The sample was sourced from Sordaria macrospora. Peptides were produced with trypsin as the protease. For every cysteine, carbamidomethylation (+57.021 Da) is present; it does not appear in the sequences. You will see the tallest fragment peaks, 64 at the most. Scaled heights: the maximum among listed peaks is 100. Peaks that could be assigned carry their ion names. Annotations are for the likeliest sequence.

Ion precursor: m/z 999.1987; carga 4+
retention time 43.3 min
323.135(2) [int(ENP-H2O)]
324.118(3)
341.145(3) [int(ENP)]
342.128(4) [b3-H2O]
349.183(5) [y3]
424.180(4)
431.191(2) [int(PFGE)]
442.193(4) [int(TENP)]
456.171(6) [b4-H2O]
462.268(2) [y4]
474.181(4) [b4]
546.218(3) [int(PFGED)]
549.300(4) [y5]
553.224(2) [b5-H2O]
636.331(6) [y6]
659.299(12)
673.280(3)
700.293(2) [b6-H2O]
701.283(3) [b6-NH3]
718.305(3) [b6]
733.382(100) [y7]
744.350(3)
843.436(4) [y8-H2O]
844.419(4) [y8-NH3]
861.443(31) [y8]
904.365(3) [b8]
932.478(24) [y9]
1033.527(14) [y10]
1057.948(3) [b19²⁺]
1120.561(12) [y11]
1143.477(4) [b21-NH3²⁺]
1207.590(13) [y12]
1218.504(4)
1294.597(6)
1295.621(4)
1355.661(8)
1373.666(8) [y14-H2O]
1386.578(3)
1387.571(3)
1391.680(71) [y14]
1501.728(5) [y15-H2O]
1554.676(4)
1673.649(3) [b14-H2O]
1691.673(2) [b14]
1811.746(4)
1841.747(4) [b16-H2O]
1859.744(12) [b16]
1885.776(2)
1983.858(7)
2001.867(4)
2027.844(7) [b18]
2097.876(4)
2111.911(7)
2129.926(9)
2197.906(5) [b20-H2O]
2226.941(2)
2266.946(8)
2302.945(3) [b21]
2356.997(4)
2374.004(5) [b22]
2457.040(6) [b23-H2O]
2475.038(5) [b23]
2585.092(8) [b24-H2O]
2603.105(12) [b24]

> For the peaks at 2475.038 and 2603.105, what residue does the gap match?
Difference 128.067, in line with glutamine (Q) (residue mass 128.059).

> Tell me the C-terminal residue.
R (arginine).

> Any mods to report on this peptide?
No, none to report.

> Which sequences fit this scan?
* ETENPFGEDEEEERPAPASTSATQPSSSTAQPSSLSSR (prob. 0.99)

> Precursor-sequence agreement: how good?
A theoretical m/z of 999.1981 puts the error at +0.6 ppm.

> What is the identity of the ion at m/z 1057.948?
The ion at m/z 1057.948 is b19²⁺, corresponding to the first 19 residues (ETENPFGEDEEEERPAPAS), charge 2+.

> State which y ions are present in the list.
y3, y4, y5, y6, y7, y8, y9, y10, y11, y12 and y14.